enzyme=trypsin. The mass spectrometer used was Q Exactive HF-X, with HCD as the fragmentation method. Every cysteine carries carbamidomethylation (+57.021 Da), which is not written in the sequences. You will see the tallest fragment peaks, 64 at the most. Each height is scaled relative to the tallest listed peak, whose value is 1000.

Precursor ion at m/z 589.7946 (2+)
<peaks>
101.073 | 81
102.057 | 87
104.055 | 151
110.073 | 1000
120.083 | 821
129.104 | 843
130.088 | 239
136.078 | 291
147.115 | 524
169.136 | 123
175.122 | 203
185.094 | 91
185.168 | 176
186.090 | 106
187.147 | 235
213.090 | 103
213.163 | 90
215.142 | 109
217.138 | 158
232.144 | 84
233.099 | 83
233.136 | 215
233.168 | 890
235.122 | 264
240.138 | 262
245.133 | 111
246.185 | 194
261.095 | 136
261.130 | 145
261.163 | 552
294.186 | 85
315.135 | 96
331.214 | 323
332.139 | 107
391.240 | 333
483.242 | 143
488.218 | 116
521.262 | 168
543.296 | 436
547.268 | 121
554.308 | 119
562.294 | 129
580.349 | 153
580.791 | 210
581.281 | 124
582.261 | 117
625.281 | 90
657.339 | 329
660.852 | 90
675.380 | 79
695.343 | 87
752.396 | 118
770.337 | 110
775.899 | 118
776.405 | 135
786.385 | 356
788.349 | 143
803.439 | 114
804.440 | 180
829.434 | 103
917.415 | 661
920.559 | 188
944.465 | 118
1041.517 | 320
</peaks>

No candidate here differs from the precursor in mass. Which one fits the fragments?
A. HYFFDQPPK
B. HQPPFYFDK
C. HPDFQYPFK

HPDFQYPFK, option C.

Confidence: confident, 99%
Peak assignments: 147.12 -> y1 | 294.19 -> y2 | 391.24 -> y3 | 554.31 -> y4 | 829.43 -> y6 | 944.47 -> y7 | 1041.52 -> y8 | 521.26 -> y8^2 | 235.12 -> b2 | 625.28 -> b5 | 788.35 -> b6 | 129.10 -> y1-H2O | 130.09 -> y1-NH3 | 332.14 -> b3-H2O | 770.34 -> b6-H2O | 580.79 -> p-H2O^2 | 581.28 -> p-NH3^2 | 488.22 -> internal PDFQ | 101.07 -> immonium Q | 110.07 -> immonium H | 120.08 -> immonium F | 136.08 -> immonium Y